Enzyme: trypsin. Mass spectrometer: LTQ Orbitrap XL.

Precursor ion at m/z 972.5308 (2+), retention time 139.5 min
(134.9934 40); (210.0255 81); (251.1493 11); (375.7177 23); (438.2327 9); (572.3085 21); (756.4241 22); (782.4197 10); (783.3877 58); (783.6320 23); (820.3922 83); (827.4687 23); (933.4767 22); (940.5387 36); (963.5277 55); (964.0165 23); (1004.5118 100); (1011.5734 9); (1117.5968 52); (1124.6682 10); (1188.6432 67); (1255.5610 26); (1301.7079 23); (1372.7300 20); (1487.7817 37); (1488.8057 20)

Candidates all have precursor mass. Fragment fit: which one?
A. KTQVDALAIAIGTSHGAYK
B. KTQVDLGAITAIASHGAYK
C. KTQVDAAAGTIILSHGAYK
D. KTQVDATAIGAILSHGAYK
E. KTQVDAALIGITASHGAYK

Answer: A (KTQVDALAIAIGTSHGAYK). b and y ions with a match: 15 for A, 4 for B, 5 for C, 5 for D and 9 for E.

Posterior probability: 99%
Annotation:
y4+	438.2327
b5+	572.3085
b7+	756.4241
b16++	782.4197
y8+	820.3922
b8+	827.4687
y9+	933.4767
b9+	940.5387
precursor-H2O++	963.5277
precursor-NH3++	964.0165
y10+	1004.5118
b10+	1011.5734
y11+	1117.5968
b11+	1124.6682
y12+	1188.6432
y13+	1301.7079
y15+	1487.7817
b15-H2O+	1488.8057